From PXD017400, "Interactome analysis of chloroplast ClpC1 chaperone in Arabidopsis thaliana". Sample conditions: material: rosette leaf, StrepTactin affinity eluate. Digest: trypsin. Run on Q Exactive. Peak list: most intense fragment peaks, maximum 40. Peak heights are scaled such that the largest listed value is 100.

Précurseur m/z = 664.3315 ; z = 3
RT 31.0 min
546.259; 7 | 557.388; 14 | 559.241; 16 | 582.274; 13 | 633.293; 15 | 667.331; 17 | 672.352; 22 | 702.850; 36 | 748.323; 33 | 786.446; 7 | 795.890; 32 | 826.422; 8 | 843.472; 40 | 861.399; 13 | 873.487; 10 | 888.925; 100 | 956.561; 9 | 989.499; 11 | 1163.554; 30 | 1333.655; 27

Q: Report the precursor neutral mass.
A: Applying (m/z − 1.00728) × 3 yields 1989.973 Da.

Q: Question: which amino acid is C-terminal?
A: Arginine, symbol R.

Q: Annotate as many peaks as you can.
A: 546.26 y5, 633.29 y6, 748.32 y7, 861.40 y8, 989.50 y9, 1163.55 y10, 582.27 y10++, 1333.66 y12, 667.33 y12++, 702.85 y13++, 795.89 y14++, 888.93 y16++

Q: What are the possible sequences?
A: TLGEWAGLC(pam)KIDSEGNAR (confidence 90%)

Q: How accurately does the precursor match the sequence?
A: The calculated m/z comes out at 664.3266, for an error of +7.4 ppm.

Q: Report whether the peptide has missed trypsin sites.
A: 1 missed, following K10.

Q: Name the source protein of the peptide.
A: Small ribosomal subunit protein eS12z (RPS12A, Q9S9P1), residues 97 to 114; it is shared, with other genes numbering 2.